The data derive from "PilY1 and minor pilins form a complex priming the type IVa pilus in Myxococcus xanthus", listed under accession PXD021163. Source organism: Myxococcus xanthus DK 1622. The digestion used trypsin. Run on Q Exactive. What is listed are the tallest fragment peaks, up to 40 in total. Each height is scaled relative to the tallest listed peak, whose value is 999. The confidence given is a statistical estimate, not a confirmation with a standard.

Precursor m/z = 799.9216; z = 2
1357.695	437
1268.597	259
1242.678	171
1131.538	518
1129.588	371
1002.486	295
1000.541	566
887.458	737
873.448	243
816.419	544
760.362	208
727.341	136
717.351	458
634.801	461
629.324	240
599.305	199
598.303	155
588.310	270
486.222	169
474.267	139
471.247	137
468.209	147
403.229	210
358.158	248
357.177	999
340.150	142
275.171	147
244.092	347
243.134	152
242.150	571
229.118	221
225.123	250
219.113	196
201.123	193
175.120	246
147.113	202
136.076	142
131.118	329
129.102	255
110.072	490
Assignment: IQDLELAVENAQGAK (0.99)
Modified residues: none; Backbone bonds with an ion: 12 of 14; Source protein: Adventurous-gliding motility protein Z (aglZ, Q1D823); Residues the ladder does not order: I1-Q2, G13-A14
Identified fragments:
m/z 147.113: y(1)
m/z 275.171: y(3)
m/z 403.229: y(4)
m/z 474.267: y(5)
m/z 588.310: y(6)
m/z 717.351: y(7)
m/z 816.419: y(8)
m/z 887.458: y(9)
m/z 1000.541: y(10)
m/z 1129.588: y(11)
m/z 1242.678: y(12)
m/z 1357.695: y(13)
m/z 242.150: b(2)
m/z 357.177: b(3)
m/z 599.305: b(5)
m/z 129.102: y(1)-18
m/z 201.123: y(2)-17
m/z 225.123: b(2)-17
m/z 340.150: b(3)-17
m/z 229.118: internal DL
m/z 243.134: internal LE
m/z 244.092: internal QD
m/z 358.158: internal DLE
m/z 471.247: internal DLEL
m/z 486.222: internal QDLE